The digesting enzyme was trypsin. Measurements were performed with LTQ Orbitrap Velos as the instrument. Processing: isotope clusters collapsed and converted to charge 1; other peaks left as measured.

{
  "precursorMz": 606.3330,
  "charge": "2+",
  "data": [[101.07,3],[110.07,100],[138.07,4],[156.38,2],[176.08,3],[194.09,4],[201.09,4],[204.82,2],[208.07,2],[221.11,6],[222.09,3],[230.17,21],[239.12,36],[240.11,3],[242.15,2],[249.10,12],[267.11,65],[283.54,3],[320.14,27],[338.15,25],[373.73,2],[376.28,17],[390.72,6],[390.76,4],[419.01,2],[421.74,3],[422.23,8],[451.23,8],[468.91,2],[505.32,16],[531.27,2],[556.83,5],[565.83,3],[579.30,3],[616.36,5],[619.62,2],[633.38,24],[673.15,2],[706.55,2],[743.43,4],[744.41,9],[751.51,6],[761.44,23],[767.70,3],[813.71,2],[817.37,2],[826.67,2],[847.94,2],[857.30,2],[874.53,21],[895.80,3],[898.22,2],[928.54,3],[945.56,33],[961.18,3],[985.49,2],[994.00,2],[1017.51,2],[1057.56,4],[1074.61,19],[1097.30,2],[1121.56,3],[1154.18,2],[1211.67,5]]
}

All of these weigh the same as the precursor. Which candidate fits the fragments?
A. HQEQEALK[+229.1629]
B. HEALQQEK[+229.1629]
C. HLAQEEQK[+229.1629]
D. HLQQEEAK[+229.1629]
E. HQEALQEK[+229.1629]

Answer: B, HEALQQEK[+229.1629]. Matched b and y ions stand at 2 for A, 10 for B, 3 for C, 2 for D and 4 for E.

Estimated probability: 99%
Identified fragments: 376.28 y1 +K[+229.1629]; 505.32 y2 +E; 633.38 y3 +Q; 761.44 y4 +Q; 874.53 y5 +L; 945.56 y6 +A; 1074.61 y7 +E; 267.11 b2 +HE; 338.15 b3 +A; 451.23 b4 +L; 616.36 y3-NH3; 743.43 y4-H2O; 744.41 y4-NH3; 928.54 y6-NH3; 249.10 b2-H2O; 320.14 b3-H2O; 239.12 a2; 1211.67 precursor; 201.09 int(EA); 242.15 int(LQ); 101.07 Imm-Q; 110.07 Imm-H; 230.17 cleaved tag